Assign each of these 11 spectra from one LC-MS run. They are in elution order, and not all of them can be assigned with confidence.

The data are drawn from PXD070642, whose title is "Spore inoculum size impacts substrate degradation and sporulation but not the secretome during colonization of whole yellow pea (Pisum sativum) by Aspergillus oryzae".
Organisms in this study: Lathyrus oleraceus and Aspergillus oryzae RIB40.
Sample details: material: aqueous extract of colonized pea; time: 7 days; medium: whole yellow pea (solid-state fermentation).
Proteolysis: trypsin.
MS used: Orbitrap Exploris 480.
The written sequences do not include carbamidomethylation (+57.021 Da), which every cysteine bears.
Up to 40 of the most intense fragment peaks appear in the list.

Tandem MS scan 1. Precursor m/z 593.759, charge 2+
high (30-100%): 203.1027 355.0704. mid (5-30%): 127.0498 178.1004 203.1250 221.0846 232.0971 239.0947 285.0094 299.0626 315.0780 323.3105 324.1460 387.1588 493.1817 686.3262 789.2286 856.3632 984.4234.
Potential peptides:
1. WHTDGTSAQPS (more likely than not)
Precursor neutral mass: 1185.503 Da
Peak identities: 203.1027 is y2, 324.1460 is b2, 856.3632 is b8, 984.4234 is b9

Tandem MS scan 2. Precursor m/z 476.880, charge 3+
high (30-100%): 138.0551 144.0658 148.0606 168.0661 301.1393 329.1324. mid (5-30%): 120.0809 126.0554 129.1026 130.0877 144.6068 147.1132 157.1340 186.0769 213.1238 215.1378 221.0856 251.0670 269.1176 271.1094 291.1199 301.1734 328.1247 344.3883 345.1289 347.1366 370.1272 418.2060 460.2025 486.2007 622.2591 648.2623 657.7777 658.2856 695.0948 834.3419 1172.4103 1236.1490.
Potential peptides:
1. LANSAHWDDENR at M+1 (highly likely)
Formula: C59H86N20O22 | Theoretical neutral mass: 1426.6226 Da | Intensity explained: 16% | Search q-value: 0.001 | Precursor neutral mass: 1427.618 Da (M+1 peak)
Peak identities: 418.2060 is y3, 648.2623 is y5, 834.3419 is y6, 486.2007 is y7^2, 622.2591 is y10^2, 657.7777 is y11^2, 157.1340 is a2, 658.2856 is y11^2 M+1

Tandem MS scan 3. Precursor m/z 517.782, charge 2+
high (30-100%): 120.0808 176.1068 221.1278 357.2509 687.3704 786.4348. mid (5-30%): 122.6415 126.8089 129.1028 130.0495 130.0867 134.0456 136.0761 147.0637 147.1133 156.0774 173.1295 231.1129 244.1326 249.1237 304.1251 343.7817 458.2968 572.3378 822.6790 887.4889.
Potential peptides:
1. FTVN(+0.98)NTPIK (highly likely)
2. FTVNN(+0.98)TPIK (less likely)
Formula: C47H75N11O15 | Theoretical neutral mass: 1033.5444 Da | Intensity explained: 71% | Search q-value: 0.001 | Precursor neutral mass: 1033.549 Da
Peak identities for the first candidate: 147.1133 is y1, 357.2509 is y3, 458.2968 is y4, 572.3378 is y5, 687.3704 is y6, 786.4348 is y7, 887.4889 is y8, 249.1237 is b2, 129.1028 is y1-H2O, 130.0867 is y1-NH3, 231.1129 is b2-H2O, 221.1278 is a2, 120.0808 is imm. F

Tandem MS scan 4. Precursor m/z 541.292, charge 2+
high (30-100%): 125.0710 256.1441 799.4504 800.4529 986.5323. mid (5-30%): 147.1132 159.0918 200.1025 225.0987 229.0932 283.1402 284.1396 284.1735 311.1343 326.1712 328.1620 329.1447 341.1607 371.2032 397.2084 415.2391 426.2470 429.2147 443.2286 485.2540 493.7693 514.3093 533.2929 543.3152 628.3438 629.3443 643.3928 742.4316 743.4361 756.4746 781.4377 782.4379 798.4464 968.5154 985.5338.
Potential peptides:
1. PWGLGSISHK (almost certain)
Formula: C50H76N14O13 | Theoretical neutral mass: 1080.5716 Da | Intensity explained: 22% | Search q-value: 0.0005 | Precursor neutral mass: 1080.569 Da | Peptide ends: one end was not made by the enzyme
Peak identities: 147.1132 is y1, 284.1735 is y2, 371.2032 is y3, 628.3438 is y6, 798.4464 is y8, 284.1396 is b2, 341.1607 is b3, 256.1441 is a2, 159.0918 is imm. W

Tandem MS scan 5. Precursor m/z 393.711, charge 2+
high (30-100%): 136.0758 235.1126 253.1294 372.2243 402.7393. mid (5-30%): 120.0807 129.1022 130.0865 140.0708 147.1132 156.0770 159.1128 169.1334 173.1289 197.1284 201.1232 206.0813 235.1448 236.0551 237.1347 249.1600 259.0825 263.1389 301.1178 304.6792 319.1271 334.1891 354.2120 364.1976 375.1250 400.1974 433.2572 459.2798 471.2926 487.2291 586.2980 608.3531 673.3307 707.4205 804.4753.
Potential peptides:
1. LSVSFPH (almost certain)
Formula: C37H55N9O10 | Theoretical neutral mass: 785.4072 Da | Intensity explained: 40% | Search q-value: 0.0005 | Precursor neutral mass: 785.407 Da | Peptide ends: one end was not made by the enzyme
Peak identities: 156.0770 is y1, 253.1294 is y2, 400.1974 is y3, 487.2291 is y4, 586.2980 is y5, 673.3307 is y6, 201.1232 is b2, 235.1126 is y4-H2O^2, 173.1289 is a2, 120.0807 is imm. F

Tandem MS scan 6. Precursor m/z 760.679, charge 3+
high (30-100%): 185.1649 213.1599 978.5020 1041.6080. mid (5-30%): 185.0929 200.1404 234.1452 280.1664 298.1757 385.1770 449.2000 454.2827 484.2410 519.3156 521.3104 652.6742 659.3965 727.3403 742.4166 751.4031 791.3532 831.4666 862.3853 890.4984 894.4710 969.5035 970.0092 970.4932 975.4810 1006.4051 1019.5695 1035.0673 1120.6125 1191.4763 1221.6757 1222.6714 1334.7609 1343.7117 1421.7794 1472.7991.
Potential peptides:
1. GDGSTDDSASLNAILANNAANCK at M+1 (about even)
Precursor neutral mass: 2279.015 Da (M+1 peak)
Peak identities: 791.3532 is y7, 862.3853 is y8, 975.4810 is y9, 1006.4051 is b11, 1191.4763 is b13

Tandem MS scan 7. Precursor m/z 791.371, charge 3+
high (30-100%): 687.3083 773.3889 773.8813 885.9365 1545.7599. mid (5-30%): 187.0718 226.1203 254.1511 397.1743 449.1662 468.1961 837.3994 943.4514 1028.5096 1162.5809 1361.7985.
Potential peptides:
1. EGIDADPQPSWFGGVKPDQDGR at M+1 (highly likely)
Formula: C103H151N29O36 | Theoretical neutral mass: 2370.0877 Da | Intensity explained: 70% | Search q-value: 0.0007 | Precursor neutral mass: 2371.091 Da (M+1 peak)
Peak identities: 687.3083 is y6, 1028.5096 is y10, 1545.7599 is y14, 773.3889 is y14^2, 837.3994 is y15^2, 885.9365 is y16^2, 943.4514 is y17^2, 187.0718 is b2, 397.1743 is b4-H2O, 226.1203 is int PQ

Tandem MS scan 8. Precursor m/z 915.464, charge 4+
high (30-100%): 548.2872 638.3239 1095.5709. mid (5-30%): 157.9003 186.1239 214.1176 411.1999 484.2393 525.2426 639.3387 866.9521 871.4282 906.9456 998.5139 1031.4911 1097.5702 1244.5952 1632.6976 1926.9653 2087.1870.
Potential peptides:
1. NVSVANSTDRAEPSELAAIPQGQNLPPAPIDGSVDK at M+1 (about even)
Precursor neutral mass: 3657.827 Da (M+1 peak)
Peak identities: 998.5139 is y10, 1095.5709 is y11, 548.2872 is y11^2, 866.9521 is y17^2, 214.1176 is b2, 1244.5952 is b12, 871.4282 is b17^2, 906.9456 is b18^2, 186.1239 is a2, 411.1999 is int PQGQ, 525.2426 is int PQGQN, 638.3239 is int PQGQNL

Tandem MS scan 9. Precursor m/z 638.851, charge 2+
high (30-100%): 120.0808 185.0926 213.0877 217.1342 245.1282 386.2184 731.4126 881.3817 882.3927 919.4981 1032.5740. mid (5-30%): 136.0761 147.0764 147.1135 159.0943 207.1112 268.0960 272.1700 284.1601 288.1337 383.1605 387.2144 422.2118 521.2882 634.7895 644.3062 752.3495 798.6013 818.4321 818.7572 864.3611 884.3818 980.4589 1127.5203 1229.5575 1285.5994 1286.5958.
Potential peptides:
1. PFITSPIVGMSK (almost certain)
Formula: C59H97N13O16S | Theoretical neutral mass: 1275.6897 Da | Intensity explained: 39% | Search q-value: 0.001 | Precursor neutral mass: 1275.687 Da
Peak identities: 147.1135 is y1, 422.2118 is y4, 731.4126 is y7, 818.4321 is y8, 919.4981 is y9, 1032.5740 is y10, 245.1282 is b2, 217.1342 is a2, 120.0808 is imm. F

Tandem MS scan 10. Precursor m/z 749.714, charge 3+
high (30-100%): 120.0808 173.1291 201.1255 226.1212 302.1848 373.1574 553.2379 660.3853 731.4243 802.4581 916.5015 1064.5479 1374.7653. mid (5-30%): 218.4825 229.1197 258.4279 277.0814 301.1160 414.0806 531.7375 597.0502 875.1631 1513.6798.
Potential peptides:
1. SLNDAPQM(+15.99)PTLFNAAGPFAIR (highly likely)
Formula: C100H155N27O30S | Theoretical neutral mass: 2246.1154 Da | Intensity explained: 69% | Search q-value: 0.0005 | Precursor neutral mass: 2246.120 Da | Peptide ends: one end was not made by the enzyme
Peak identities: 302.1848 is y5^2, 660.3853 is y6, 731.4243 is y7, 802.4581 is y8, 916.5015 is y9, 1374.7653 is y13, 201.1255 is b2, 173.1291 is a2, 226.1212 is int PQ, 301.1160 is int NDA, 373.1574 is int PQM(+15.99), 120.0808 is imm. F

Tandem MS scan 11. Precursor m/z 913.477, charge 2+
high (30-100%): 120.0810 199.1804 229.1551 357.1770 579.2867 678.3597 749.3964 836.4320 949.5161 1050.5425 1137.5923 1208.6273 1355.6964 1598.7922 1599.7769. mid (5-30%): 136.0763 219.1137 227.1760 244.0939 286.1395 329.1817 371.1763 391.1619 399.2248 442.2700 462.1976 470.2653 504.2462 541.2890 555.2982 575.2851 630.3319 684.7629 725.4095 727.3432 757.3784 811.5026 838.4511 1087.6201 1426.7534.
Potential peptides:
1. IIGDAFASTISAVGNNFK at M+1 (almost certain)
Formula: C82H129N21O26 | Theoretical neutral mass: 1823.9418 Da | Intensity explained: 73% | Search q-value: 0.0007 | Precursor neutral mass: 1824.939 Da (M+1 peak)
Peak identities: 579.2867 is y5, 678.3597 is y6, 749.3964 is y7, 836.4320 is y8, 949.5161 is y9, 1050.5425 is y10, 1137.5923 is y11, 1208.6273 is y12, 1355.6964 is y13, 1426.7534 is y14, 1598.7922 is y16, 227.1760 is b2, 399.2248 is b4, 470.2653 is b5, 757.3784 is b8-H2O, 199.1804 is a2, 442.2700 is a5, 219.1137 is int AF, 244.0939 is int GDA, 286.1395 is int IGD, 357.1770 is int IGDA, 391.1619 is int GDAF, 120.0810 is imm. F